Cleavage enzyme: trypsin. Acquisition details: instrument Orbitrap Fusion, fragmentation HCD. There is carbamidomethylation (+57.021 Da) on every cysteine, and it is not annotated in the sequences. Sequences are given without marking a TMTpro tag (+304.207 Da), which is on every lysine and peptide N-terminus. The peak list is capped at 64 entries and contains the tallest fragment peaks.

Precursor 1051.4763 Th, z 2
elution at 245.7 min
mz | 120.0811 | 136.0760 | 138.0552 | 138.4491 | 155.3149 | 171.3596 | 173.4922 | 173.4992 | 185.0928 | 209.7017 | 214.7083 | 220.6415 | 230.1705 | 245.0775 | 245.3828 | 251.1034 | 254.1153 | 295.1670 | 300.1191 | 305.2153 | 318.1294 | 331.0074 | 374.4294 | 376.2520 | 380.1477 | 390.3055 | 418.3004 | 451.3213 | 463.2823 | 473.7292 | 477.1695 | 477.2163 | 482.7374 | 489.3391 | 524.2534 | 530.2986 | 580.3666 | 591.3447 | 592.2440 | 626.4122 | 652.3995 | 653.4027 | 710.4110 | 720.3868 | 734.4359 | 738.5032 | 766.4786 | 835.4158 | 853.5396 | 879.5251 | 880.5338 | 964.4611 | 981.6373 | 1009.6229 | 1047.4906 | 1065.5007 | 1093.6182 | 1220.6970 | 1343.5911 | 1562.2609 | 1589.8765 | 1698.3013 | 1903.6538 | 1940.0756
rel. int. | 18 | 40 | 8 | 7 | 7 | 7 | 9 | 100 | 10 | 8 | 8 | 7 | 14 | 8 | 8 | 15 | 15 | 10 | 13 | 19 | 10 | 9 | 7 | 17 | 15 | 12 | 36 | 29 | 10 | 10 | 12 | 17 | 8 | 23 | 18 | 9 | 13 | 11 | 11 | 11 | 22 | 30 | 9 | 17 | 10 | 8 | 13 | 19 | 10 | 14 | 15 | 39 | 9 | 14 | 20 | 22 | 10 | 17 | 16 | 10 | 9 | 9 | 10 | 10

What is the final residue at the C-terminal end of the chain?
The residue is leucine or isoleucine (L/I).

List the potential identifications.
{"ASQEDETYDFTTDYI": "99%"}

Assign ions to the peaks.
* 295.1670 = y(2)
* 376.2520 = b(1)
* 463.2823 = b(2)
* 591.3447 = b(3)
* 720.3868 = b(4)
* 835.4158 = b(5)
* 964.4611 = b(6)
* 1065.5007 = b(7)
* 1343.5911 = b(9)
* 1047.4906 = b(7)-H2O
* 300.1191 = internal TTD-H2O
* 318.1294 = internal TTD
* 380.1477 = internal TYD
* 120.0811 = immonium F
* 136.0760 = immonium Y
* 305.2153 = cleaved tag

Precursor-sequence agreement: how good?
Theory gives m/z 1051.4741; the error is then +2.1 ppm.

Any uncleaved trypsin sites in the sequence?
None were missed.

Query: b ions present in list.
b1, b2, b3, b4, b5, b6, b7 and b9.